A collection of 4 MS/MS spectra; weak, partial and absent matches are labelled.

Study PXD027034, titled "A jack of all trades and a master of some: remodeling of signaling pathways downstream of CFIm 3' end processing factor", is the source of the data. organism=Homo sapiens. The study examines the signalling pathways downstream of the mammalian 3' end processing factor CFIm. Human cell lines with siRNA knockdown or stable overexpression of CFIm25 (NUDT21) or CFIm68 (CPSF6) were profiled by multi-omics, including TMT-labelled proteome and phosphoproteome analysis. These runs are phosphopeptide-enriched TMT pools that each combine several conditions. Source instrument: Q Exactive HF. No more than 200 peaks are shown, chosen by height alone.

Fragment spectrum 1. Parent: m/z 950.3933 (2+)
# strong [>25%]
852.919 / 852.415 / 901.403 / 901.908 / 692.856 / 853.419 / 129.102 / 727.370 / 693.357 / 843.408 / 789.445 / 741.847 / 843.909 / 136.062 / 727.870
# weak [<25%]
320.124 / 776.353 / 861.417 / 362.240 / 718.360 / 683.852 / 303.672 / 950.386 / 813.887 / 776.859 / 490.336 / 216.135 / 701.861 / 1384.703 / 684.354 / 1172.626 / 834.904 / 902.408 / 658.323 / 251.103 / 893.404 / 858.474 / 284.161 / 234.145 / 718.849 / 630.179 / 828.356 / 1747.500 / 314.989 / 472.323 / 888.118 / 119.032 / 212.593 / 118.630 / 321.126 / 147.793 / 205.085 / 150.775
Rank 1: SYS(+79.97)PDGKES(+79.97)PSDKKSK, confident, 98%
PTMs: phosphorylation on S3 and phosphorylation on S9
Formula: C73H120N20O35P2
Calculated mass: 1898.7700 Da
Matched intensity: 47%
Backbone bonds with an ion: 7 of 15
Source protein: Matrin-3 (MATR3, P43243)
Protein's organism: Homo sapiens
Residues whose order the peaks leave open: S1-Y2, P4-D5, G6-S9, P10-D12, S15-K16
Identified fragments: 234.145 y2, 362.240 y3, 490.336 y4, 789.445 y7, 741.847 y13^2, 251.103 b2, 630.179 b5, 129.102 y1-H2O, 216.135 y2-H2O, 472.323 y4-H2O, 858.474 y8-H3PO4, 1172.626 y11-H3PO4, 1384.703 y13-H3PO4, 692.856 y13-H3PO4^2, 776.353 y14-H3PO4^2, 320.124 b3-H3PO4, 828.356 b15-H3PO4^2, 901.403 precursor-H3PO4^2, 950.386 precursor^2, 321.126 b3-H3PO4 iso1, 693.357 y13-H3PO4^2 iso1, 776.859 y14-H3PO4^2 iso1, 901.908 precursor-H3PO4^2 iso1, 902.408 precursor-H3PO4^2 iso2

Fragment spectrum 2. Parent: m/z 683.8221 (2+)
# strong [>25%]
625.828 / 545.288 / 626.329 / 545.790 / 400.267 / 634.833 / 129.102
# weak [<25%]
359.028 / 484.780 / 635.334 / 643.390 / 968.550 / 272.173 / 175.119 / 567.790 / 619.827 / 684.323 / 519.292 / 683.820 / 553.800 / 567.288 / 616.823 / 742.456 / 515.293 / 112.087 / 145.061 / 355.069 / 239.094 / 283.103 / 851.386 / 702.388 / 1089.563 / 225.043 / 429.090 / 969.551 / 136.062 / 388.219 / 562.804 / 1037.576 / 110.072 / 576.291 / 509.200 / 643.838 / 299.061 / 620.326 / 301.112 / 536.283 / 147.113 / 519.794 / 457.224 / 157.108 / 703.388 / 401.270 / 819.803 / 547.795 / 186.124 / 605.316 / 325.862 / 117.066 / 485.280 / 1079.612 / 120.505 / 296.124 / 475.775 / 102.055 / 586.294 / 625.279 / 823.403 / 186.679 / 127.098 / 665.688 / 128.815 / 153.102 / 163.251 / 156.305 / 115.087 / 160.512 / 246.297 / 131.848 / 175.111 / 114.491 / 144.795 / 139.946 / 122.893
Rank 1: SGSS(+79.97)PEVKDKPR, confident, 99%
PTMs: phosphorylation on S4
Formula: C53H92N17O23P
Calculated mass: 1365.6290 Da
Matched intensity: 33%
Backbone bonds with an ion: 8 of 11
Source protein: Serine/arginine repetitive matrix protein 2 (SRRM2, Q9UQ35)
Protein's organism: Homo sapiens
Residues whose order the peaks leave open: S1-G2, S3-S4, P5-E6
Identified fragments: 175.119 y1, 272.173 y2, 400.267 y3, 515.293 y4, 643.390 y5, 742.456 y6, 968.550 y8, 484.780 y8^2, 145.061 b2, 157.108 y1-H2O, 475.775 y8-H2O^2, 1037.576 y9-H3PO4, 519.292 y9-H3PO4^2, 562.804 y10-H3PO4^2, 301.112 b4-H3PO4, 117.066 a2, 634.833 precursor-H3PO4^2, 683.820 precursor^2, 102.055 immonium E, 112.087 immonium R-NH3, 401.270 y3 iso1, 485.280 y8^2 iso1, 519.794 y9-H3PO4^2 iso1, 635.334 precursor-H3PO4^2 iso1, 684.323 precursor^2 iso1, 969.551 y8 iso1

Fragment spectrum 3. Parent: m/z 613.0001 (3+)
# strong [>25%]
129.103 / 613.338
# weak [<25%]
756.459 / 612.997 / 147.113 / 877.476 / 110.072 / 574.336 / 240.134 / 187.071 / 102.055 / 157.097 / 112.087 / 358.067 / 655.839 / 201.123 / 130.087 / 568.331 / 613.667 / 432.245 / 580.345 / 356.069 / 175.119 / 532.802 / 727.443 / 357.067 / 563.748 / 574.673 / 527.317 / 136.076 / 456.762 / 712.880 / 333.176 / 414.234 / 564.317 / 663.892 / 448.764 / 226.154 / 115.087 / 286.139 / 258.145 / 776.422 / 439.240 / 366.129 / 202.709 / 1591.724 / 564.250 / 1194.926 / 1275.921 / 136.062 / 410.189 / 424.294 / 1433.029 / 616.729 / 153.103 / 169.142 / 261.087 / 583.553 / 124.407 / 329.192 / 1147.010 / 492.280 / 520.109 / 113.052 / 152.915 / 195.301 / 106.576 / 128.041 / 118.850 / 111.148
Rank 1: VGEKLATKSS(+79.97)PVKVGEK, possible, 50%; or VGEKLATKS(+79.97)SPVKVGEK, possible, 45%
The doubt is over which residue is modified.
Source protein: DNA ligase 3 (LIG3, P49916)
Protein's organism: Homo sapiens
Identified fragments (top candidate): 147.113 y1, 333.176 y3, 432.245 y4, 756.459 y7, 655.839 y12^2, 776.422 y14^2, 157.097 b2, 286.139 b3, 414.234 b4, 527.317 b5, 130.087 y1-NH3, 456.762 y9-H3PO4^2, 727.443 y14-H3PO4^2, 448.764 b9-H2O^2, 492.280 b10-H3PO4^2, 129.103 a2, 258.145 a3, 580.345 precursor-H3PO4^3, 612.997 precursor^3, 187.071 GE internal, 424.294 PVKV internal, 102.055 immonium E, 613.338 precursor^3 iso1, 613.667 precursor^3 iso2

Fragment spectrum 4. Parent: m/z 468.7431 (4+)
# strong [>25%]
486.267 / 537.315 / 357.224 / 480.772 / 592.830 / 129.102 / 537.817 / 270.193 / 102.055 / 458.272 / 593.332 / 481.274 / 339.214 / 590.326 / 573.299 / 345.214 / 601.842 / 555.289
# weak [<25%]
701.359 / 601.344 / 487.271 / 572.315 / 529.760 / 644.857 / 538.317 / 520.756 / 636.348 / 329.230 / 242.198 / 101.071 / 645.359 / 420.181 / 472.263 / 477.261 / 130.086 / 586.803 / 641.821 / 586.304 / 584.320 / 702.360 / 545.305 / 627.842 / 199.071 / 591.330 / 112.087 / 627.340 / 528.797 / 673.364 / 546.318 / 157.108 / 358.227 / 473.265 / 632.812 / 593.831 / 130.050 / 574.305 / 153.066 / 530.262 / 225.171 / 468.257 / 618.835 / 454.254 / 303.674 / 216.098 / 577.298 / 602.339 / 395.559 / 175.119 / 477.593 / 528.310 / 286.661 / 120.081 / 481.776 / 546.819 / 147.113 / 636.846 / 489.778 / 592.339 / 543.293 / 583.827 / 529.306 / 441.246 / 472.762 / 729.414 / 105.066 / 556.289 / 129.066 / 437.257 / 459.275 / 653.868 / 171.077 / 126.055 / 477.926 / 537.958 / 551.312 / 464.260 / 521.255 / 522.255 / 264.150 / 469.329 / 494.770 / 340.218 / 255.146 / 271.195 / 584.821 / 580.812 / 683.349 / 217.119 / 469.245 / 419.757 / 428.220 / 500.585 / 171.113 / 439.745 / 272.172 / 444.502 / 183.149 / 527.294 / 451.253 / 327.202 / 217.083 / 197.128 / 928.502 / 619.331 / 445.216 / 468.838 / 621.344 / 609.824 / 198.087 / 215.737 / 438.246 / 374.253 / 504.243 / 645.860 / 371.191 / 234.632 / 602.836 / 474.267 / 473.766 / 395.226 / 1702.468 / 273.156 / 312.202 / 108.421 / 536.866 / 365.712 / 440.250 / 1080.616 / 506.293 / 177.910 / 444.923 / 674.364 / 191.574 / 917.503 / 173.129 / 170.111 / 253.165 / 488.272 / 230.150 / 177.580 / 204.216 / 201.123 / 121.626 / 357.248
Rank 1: RLSESQLSFRRS(+79.97)PTK, probable, 90%; or RLSESQLSFRRSPT(+79.97)K, unlikely, 5%
The doubt is over which residue is modified.
PTMs: phosphorylation on S12
Formula: C76H131N26O27P
Calculated mass: 1870.9415 Da
Matched intensity: 62%
Backbone bonds with an ion: 9 of 14
Source protein: RNA-binding protein 14 (RBM14, Q96PK6)
Protein's organism: Homo sapiens
Residues whose order the peaks leave open: R1-L2, S8-R11, P13-T14
Identified fragments (top candidate): 147.113 y1, 345.214 y3, 529.760 y8^2, 586.304 y9^2, 270.193 b2, 357.224 b3, 486.267 b4, 573.299 b5, 701.359 b6, 454.254 b11^3, 129.102 y1-H2O, 130.086 y1-NH3, 230.150 y2-H2O, 327.202 y3-H2O, 437.257 y7-H3PO4^2, 480.772 y8-H3PO4^2, 520.756 y8-H2O^2, 537.315 y9-H3PO4^2, 577.298 y9-H2O^2, 601.344 y10-H3PO4^2, 641.821 y10-NH3^2, 644.857 y11-H3PO4^2, 253.165 b2-NH3, 339.214 b3-H2O, 170.111 b3-H2O^2, 234.632 b4-H2O^2, 555.289 b5-H2O, 683.349 b6-H2O, 242.198 a2, 329.230 a3, 458.272 a4, 545.305 a5, 673.364 a6, 173.129 LS-CO internal, 198.087 SQ-H2O internal, 199.071 SE-H2O internal, 201.123 LS internal, 216.098 SQ internal, 217.083 SE internal, 101.071 immonium Q, 102.055 immonium E, 112.087 immonium R-NH3, 120.081 immonium F, 271.195 b2 iso1, 340.218 b3-H2O iso1, 358.227 b3 iso1, 459.275 a4 iso1, 481.274 y8-H3PO4^2 iso1, 481.776 y8-H3PO4^2 iso2, 487.271 b4 iso1, 488.272 b4 iso2, 521.255 y8-H2O^2 iso1, 530.262 y8^2 iso1, 537.817 y9-H3PO4^2 iso1, 538.317 y9-H3PO4^2 iso2, 556.289 b5-H2O iso1, 574.305 b5 iso1, 586.803 y9^2 iso1, 601.842 y10-H3PO4^2 iso1, 602.339 y10-H3PO4^2 iso2, 602.836 y10-H3PO4^2 iso3, 645.359 y11-H3PO4^2 iso1, 645.860 y11-H3PO4^2 iso2, 674.364 a6 iso1, 702.360 b6 iso1